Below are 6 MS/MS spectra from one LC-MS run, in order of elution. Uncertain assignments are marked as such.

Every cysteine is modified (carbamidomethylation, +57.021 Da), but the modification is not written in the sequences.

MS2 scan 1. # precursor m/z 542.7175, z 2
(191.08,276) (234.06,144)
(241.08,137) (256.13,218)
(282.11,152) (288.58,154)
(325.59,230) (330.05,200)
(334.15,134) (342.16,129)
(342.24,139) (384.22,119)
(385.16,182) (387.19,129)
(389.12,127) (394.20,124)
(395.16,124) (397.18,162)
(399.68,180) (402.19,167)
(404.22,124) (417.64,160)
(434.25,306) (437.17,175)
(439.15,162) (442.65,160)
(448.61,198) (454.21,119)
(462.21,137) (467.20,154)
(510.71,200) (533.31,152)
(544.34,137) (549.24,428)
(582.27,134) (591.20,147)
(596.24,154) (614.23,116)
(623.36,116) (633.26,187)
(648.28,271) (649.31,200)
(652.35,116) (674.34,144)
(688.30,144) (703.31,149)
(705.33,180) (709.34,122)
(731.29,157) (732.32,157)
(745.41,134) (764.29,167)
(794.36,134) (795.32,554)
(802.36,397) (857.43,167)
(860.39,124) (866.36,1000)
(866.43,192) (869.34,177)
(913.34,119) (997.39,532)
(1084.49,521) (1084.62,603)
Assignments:
- y3-H2O, 387.19
- y5, 648.28
- y6, 795.32
- y7-CH4SO, 802.36
- y7, 866.36
- y8, 997.39
Ranked matches: {"SMAM[Oxidation]NEEEK": "confident"}
Calculated mass: 1083.4213 Da
Precursor mass error: -0.8 ppm
Backbone bonds with an ion: 4 of 8
Order not shown by the fragments: N5-K9

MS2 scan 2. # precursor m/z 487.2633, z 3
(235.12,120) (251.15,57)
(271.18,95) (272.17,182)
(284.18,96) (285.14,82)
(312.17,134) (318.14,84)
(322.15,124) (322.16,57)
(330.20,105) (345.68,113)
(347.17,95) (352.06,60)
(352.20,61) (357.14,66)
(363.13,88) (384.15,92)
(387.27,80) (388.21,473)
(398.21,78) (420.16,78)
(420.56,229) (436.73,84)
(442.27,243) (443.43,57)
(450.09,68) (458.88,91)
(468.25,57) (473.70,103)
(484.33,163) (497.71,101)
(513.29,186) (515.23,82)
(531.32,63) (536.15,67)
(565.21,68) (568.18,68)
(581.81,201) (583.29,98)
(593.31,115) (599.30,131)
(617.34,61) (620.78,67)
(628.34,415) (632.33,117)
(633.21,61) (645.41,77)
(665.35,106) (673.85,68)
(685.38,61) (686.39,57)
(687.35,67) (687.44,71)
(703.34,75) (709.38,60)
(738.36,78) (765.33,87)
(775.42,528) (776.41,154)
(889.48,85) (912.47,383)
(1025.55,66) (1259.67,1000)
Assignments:
- y2, 272.17
- HF internal, 285.14
- y3-NH3, 312.17
- SPH internal, 322.15
- y7^2, 388.21
- y11^3, 420.56
- y4, 442.27
- y9^2, 513.29
- y10^2, 581.81
- y6, 628.34
- PHLHF internal, 632.33
- y12-NH3^2, 665.35
- y12^2, 673.85
- b6, 685.38
- y7, 775.42
- b8, 889.48
- y8, 912.47
- y9, 1025.55
- y11, 1259.67
Ranked matches: {"LSPHLHFGEIGPR": "confident"}
Calculated mass: 1458.7732 Da
Precursor mass error: -3.5 ppm
Backbone bonds with an ion: 10 of 12
Order not shown by the fragments: I10-G11, P12-R13

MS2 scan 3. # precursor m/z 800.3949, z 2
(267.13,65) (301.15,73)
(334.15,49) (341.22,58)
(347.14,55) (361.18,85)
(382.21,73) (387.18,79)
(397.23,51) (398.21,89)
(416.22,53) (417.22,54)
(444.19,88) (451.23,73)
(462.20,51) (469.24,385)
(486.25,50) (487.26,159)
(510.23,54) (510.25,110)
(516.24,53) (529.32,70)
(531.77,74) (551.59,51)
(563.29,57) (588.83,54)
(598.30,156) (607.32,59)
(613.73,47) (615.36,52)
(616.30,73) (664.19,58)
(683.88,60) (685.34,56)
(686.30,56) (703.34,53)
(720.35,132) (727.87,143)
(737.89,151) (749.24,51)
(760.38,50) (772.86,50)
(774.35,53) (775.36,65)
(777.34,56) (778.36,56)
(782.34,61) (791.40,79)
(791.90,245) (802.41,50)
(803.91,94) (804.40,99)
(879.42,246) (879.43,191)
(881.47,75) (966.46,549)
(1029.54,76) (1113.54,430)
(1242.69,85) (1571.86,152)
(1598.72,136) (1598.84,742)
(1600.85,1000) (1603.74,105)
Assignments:
- b4, 301.15
- b6-H2O, 469.24
- b6, 487.26
- y11-NH3^2, 598.30
- b7-H2O, 616.30
- y13-NH3^2, 685.34
- b8-H2O, 703.34
- y14-H2O^2, 720.35
- parent-H2O^2, 791.40
- y8, 879.43
- y9, 966.46
- y10, 1113.54
Ranked matches: {"AAASSVFSPSTGTFNR": "fairly confident"}
Calculated mass: 1598.7689 Da
Precursor mass error: +4.0 ppm
Backbone bonds with an ion: 4 of 15
Order not shown by the fragments: A1-S4, S5-V6, P9-R16

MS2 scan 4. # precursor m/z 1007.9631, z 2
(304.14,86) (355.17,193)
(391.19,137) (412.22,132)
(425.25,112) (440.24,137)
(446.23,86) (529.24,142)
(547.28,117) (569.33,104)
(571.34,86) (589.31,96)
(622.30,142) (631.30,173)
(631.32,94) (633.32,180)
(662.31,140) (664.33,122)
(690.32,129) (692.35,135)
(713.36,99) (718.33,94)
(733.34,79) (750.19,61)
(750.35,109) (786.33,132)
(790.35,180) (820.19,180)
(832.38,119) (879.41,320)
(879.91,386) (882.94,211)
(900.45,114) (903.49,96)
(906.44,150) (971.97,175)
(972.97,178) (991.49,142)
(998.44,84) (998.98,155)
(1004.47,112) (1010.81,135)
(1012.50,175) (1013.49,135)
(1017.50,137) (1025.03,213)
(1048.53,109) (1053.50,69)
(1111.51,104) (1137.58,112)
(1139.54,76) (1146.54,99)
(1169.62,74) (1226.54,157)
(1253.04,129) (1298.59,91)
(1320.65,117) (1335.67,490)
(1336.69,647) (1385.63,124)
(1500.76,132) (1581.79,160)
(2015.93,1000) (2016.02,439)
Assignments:
- b4, 355.17
- y5, 622.30
- b6, 631.32
- b7, 718.33
- y7-NH3, 733.34
- y7, 750.35
- y16^2, 879.41
- y16^2 13C, 879.91
- y9, 998.44
- b10, 1017.50
- y10, 1111.51
- y11, 1226.54
Ranked matches: {"GEAPIYSADLTM[Oxidation]GANFADR": "fairly confident"}
Calculated mass: 2013.9102 Da
Precursor mass error: +0.7 ppm
Backbone bonds with an ion: 9 of 18
Order not shown by the fragments: G1-A3, I5-Y6, T11-M12, G13-A14, N15-R19

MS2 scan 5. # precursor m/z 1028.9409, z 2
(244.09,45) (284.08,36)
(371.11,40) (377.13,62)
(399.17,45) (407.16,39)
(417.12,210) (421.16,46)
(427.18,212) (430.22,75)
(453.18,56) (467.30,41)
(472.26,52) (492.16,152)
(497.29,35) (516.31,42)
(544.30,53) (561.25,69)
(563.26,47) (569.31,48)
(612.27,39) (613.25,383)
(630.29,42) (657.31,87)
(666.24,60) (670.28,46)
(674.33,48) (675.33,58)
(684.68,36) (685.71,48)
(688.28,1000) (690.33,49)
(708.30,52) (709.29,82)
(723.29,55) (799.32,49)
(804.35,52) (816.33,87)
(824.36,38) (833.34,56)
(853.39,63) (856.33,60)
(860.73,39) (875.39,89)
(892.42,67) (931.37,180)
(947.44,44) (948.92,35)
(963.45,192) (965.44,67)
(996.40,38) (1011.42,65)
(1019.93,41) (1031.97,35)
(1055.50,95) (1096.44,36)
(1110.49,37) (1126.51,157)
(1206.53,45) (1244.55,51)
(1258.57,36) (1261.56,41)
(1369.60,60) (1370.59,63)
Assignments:
- y3-H2O, 244.09
- y4, 377.13
- YDQ internal, 407.16
- DDGE internal, 417.12
- PVDD internal, 427.18
- b4, 472.26
- y5, 492.16
- PVDDGE internal, 613.25
- y7-H2O, 670.28
- y7, 688.28
- b6, 690.33
- y8-NH3, 799.32
- b7-NH3, 804.35
- y8, 816.33
- b8-NH3, 875.39
- b8, 892.42
- y9, 931.37
- b9, 963.45
- parent-H2O^2, 1019.93
- b10, 1126.51
- b12, 1369.60
- b12 13C, 1370.59
Ranked matches: {"ILNMAM[Oxidation]MAAYDQPVDDGEG": "tentative", "ILNMAMM[Oxidation]AAYDQPVDDGEG": "doubtful", "ILNM[Oxidation]AMMAAYDQPVDDGEG": "doubtful"}

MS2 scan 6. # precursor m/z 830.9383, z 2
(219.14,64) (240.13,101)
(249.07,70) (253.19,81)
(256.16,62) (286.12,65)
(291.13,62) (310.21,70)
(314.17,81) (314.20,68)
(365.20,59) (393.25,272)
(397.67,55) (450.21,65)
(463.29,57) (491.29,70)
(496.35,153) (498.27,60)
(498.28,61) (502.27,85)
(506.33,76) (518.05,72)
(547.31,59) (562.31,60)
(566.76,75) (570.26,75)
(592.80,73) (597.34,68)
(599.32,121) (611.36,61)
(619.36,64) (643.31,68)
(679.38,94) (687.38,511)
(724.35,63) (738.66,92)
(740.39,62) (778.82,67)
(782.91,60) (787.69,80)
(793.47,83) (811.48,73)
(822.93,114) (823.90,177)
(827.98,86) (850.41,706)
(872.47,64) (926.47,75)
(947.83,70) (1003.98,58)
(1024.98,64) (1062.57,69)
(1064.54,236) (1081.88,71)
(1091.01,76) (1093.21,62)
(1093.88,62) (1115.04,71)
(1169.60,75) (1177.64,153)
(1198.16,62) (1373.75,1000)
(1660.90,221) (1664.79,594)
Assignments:
- PVL internal, 310.21
- b6, 597.34
- y13^2, 687.38
- b8-H2O, 793.47
- b8, 811.48
- y8, 850.41
- y10, 1064.54
- y11, 1177.64
- y13, 1373.75
Ranked matches: {"MGVPVLTLPGESFASR": "fairly confident"}
Calculated mass: 1659.8654 Da
Precursor mass error: -2.0 ppm
Backbone bonds with an ion: 4 of 15
Order not shown by the fragments: M1-V3, P4-V5, T7-L8, P9-R16

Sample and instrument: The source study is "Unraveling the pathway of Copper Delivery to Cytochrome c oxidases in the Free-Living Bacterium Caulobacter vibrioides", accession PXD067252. Sampled organism(s): Caulobacter vibrioides NA1000. Sample details: strain: NA1000; material: whole cells. Proteolysis: trypsin. The mass spectrometer was timsTOF Pro.